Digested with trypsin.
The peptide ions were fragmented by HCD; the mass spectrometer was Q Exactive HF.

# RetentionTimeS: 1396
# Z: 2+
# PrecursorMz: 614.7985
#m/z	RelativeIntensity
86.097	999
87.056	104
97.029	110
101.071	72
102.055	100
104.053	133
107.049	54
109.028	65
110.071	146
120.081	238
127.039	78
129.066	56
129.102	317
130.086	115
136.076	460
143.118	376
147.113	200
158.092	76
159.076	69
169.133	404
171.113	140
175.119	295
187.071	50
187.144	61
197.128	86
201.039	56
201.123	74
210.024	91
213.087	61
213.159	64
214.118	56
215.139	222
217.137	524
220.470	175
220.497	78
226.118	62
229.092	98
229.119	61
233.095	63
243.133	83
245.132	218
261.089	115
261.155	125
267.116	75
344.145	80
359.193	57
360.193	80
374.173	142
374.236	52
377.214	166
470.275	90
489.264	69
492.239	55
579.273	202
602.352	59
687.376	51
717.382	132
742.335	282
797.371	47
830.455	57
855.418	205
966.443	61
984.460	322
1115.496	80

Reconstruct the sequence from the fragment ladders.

With a charge of 2+, the precursor at m/z 614.7985 amounts to 1227.582 Da as a neutral molecule.

y ladder as read from the C-terminus, with water plus a proton (19.018) as the base:
y1 175.119: +156.101 = R
y3 377.214: +202.095 = a gap consistent with A + M, or T + T
y4 492.239: +115.025 = D
y5 579.273: +87.034 = S
y6 742.335: +163.062 = Y
y7 855.418: +113.083 = L/I
y8 984.460: +129.042 = E
y9 1115.496: +131.036 = M
From the last y ion to the intact peptide (MH+): 113.09 = L/I

b-ion series, N-terminus onward, starting at 1.007 (a proton):
b2 245.132: +244.125 = a gap consistent with F + P, or L/I + M
b3 374.173: +129.041 = E

Sequence with mass gaps: LMELYSD[gap 202.095]R. I and L are not distinguished.

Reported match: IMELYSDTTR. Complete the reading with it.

202.095 Da is TT, whose residues add up to 202.095.
Whole peptide: calculated 1227.581 Da, measured 1227.582.

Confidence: confident, 99%
Fragment matches:
imm(L/I)	86.097
imm(E)	102.055
imm(M)	104.053
imm(Y)	136.076
y1-NH3	158.092
y1	175.119
int. EL-CO	215.139
a2	217.137
int. ME-CO	233.095
int. EL	243.133
b2	245.132
int. ME	261.089
b3	374.173
y3	377.214
y4	492.239
y5	579.273
y6	742.335
y7	855.418
y8-H2O	966.443
y8	984.460
y9	1115.496